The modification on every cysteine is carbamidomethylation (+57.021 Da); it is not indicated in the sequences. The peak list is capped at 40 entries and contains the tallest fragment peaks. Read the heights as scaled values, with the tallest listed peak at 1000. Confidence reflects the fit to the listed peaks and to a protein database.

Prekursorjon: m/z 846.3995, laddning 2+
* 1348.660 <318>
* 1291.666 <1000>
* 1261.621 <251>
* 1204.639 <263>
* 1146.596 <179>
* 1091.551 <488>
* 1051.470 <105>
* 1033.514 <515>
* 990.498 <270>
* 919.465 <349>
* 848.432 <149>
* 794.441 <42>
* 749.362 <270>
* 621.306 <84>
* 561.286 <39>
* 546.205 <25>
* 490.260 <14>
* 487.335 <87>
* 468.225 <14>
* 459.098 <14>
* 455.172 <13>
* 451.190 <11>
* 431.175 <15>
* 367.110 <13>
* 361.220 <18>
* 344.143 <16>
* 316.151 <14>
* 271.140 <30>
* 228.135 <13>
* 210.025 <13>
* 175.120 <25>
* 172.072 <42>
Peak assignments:
y9: 1033.51
y8: 919.47
y12: 1348.66
y6: 749.36
y11: 1261.62
y10: 1146.60
y7: 848.43
y5: 621.31
y1: 175.12
b5: 546.21
y3: 361.22
b3: 344.14
b4: 431.18
a3: 316.15
y4: 490.26
int. LN: 228.14
Peptide matches:
1) DDLSDLNAVQMESVR	99%
Calculated mass: 1690.7832 Da
Precursor mass error: +0.7 ppm
Intensity explained: 48%
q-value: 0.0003
Source protein: Membrane-associated progesterone receptor component 2 (PGRMC2, O15173)
Location: 170-184
Taxon: Homo sapiens
Observed mass: 1690.784 Da
Stretches of unproven order: D1-L3, S13-V14

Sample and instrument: The sample comes from Homo sapiens. Recorded for this sample: clinical group: ovarian cancer metastasis; extract: ECM enrichment, urea solubilization, trypsin digest. Proteins were digested with trypsin. Instrument: Q Exactive.